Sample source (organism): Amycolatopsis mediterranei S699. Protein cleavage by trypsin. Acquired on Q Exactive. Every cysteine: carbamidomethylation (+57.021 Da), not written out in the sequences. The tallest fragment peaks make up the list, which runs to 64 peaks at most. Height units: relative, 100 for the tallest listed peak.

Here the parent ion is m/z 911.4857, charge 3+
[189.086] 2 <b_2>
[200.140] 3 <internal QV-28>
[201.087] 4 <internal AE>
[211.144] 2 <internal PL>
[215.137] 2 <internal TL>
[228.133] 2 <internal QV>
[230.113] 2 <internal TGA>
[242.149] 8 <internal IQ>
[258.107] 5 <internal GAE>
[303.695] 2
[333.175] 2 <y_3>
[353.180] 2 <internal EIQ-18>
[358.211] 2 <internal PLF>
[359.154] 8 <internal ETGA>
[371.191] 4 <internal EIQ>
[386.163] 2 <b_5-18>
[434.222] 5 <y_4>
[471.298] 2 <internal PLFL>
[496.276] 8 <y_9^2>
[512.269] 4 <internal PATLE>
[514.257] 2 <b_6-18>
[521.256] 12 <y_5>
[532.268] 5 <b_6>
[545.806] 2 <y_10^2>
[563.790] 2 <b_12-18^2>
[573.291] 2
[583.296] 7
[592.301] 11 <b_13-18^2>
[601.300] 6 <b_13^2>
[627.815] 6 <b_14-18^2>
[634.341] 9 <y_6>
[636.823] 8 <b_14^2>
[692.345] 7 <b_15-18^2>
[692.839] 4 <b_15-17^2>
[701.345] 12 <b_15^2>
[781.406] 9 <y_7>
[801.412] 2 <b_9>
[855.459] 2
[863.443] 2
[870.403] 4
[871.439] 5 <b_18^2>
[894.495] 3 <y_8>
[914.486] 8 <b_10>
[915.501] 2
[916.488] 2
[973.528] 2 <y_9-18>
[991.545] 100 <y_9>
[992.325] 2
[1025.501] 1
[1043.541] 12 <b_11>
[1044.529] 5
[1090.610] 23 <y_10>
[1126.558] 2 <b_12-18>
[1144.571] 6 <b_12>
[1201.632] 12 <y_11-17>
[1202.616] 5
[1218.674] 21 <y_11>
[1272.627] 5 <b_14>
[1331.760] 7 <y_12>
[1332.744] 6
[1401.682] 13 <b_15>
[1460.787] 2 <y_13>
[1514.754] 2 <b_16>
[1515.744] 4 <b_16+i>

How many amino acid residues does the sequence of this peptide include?
A total of 27 residues.

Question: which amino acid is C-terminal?
Lysine, i.e. K.

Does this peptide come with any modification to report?
No modification to report.

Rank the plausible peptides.
STGGTKPATLETGAEIQVPLFLSTGEK (99%)

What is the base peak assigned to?
At m/z 991.545 the ion is y_9, which denotes the last 9 residues (PLFLSTGEK), charge 1+.

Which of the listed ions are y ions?
y3, y4, y5, y6, y7, y8, y9, y10, y11, y12 and y13.

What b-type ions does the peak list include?
b2, b6, b9, b10, b11, b12, b13, b14, b15, b16 and b18.